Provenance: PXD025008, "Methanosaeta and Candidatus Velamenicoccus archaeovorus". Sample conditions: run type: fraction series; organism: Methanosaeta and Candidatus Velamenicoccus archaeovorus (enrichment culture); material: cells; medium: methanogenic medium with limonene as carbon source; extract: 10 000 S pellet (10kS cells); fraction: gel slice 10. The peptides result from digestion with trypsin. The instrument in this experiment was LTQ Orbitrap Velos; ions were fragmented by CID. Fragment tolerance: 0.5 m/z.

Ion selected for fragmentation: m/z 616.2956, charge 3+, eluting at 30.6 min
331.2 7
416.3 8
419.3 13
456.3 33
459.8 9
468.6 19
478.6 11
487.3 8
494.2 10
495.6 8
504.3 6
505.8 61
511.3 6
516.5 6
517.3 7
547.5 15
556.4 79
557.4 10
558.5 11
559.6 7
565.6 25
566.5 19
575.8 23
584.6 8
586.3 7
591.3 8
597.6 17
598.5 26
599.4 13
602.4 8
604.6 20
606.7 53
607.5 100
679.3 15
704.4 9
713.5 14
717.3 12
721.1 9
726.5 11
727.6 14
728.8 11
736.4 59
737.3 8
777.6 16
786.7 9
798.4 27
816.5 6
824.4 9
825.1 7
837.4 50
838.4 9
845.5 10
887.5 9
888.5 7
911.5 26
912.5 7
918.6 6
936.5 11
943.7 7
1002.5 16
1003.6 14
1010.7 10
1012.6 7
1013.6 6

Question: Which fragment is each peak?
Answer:
* 419.3 = y7²⁺
* 456.3 = b8²⁺
* 505.8 = b9²⁺
* 547.5 = b10-H2O²⁺
* 556.4 = b10²⁺
* 575.8 = b11-H2O²⁺
* 679.3 = y5
* 728.8 = b13²⁺
* 736.4 = y6
* 737.3 = y6 13C
* 786.7 = b14²⁺
* 798.4 = b7
* 837.4 = y7
* 838.4 = y7 13C
* 911.5 = b8
* 912.5 = b8 13C
* 936.5 = y8
* 1010.7 = b9

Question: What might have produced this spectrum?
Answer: RNPDSDILVTGNC(pam)DTR
Chance of being right: 0.99
Runners-up: none found

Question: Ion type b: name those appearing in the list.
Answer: b7, b8, b9, b10, b13 and b14.

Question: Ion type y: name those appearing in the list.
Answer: y5, y6, y7 and y8.

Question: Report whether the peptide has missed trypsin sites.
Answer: 1 left uncut: after R1.